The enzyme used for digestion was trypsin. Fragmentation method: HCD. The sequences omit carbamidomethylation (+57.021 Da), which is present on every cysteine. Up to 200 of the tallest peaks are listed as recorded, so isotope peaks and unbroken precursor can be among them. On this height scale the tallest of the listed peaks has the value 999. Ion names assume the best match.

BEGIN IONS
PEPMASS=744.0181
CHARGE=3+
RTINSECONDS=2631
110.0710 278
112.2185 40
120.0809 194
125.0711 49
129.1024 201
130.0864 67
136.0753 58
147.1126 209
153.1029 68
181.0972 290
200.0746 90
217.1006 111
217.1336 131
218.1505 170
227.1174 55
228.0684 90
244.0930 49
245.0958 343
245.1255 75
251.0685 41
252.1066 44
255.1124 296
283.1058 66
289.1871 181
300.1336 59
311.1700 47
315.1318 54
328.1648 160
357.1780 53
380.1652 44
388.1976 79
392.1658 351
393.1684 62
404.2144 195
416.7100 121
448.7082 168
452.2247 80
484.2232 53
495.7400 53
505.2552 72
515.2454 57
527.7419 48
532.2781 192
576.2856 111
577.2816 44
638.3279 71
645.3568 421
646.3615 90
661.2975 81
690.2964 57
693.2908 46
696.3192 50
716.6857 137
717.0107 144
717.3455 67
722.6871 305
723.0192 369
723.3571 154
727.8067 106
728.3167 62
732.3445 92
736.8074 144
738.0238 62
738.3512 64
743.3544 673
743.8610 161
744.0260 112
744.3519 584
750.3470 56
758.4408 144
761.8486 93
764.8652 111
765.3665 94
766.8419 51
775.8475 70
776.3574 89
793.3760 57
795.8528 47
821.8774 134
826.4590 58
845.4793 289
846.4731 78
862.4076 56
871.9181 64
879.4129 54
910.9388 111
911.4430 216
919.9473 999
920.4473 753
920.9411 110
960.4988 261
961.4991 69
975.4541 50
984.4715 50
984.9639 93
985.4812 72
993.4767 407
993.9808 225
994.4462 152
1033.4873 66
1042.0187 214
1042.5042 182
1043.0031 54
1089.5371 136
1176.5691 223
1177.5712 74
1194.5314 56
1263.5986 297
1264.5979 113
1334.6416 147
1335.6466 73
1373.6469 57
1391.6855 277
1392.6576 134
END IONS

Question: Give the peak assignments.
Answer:
* 110.0710 = imm H
* 120.0809 = imm F
* 129.1024 = y1-H2O
* 130.0864 = y1-NH3
* 147.1126 = y1
* 181.0972 = b2-CH4SO
* 217.1006 = a2
* 218.1505 = y2
* 244.0930 = int. QD
* 245.0958 = b2
* 252.1066 = int. NH
* 289.1871 = y3
* 311.1700 = int. PVN
* 315.1318 = int. QDA
* 328.1648 = b3-CH4SO
* 357.1780 = int. LQD
* 380.1652 = int. NHGA
* 392.1658 = b3
* 393.1684 = b3 M+1
* 404.2144 = y4
* 448.7082 = b8²⁺
* 484.2232 = b9²⁺
* 505.2552 = int. PVNHG
* 515.2454 = y5-NH3
* 527.7419 = b10²⁺
* 532.2781 = y5
* 576.2856 = int. PVNHGA
* 638.3279 = b6-CH4SO
* 645.3568 = y6
* 646.3615 = y6 M+1
* 693.2908 = b13²⁺
* 722.6871 = parent-CH4SO³⁺
* 723.0192 = parent-CH4SO³⁺ M+1
* 723.3571 = parent-CH4SO³⁺ M+2
* 727.8067 = b14-H2O²⁺
* 736.8074 = b14²⁺
* 738.0238 = parent-H2O³⁺
* 758.4408 = y7
* 764.8652 = y15²⁺
* 765.3665 = y15²⁺ M+1
* 821.8774 = y16²⁺
* 845.4793 = y8
* 862.4076 = y17-H2O²⁺
* 910.9388 = y18-H2O²⁺
* 911.4430 = y18-NH3²⁺
* 919.9473 = y18²⁺
* 920.4473 = y18²⁺ M+1
* 920.9411 = y18²⁺ M+2
* 960.4988 = y9
* 961.4991 = y9 M+1
* 984.4715 = y19-H2O²⁺
* 984.9639 = y19-NH3²⁺
* 993.4767 = y19²⁺
* 993.9808 = y19²⁺ M+1
* 1042.0187 = y20²⁺
* 1089.5371 = y10
* 1176.5691 = y11
* 1177.5712 = y11 M+1
* 1263.5986 = y12
* 1264.5979 = y12 M+1
* 1334.6416 = y13
* 1335.6466 = y13 M+1
* 1373.6469 = y14-H2O
* 1391.6855 = y14

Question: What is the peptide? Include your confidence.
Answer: M(ox)PFPVNHGASSEDSLLQDAAK
P(correct): 99%

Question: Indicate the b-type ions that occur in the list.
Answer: b2, b3, b8, b9, b10, b13 and b14.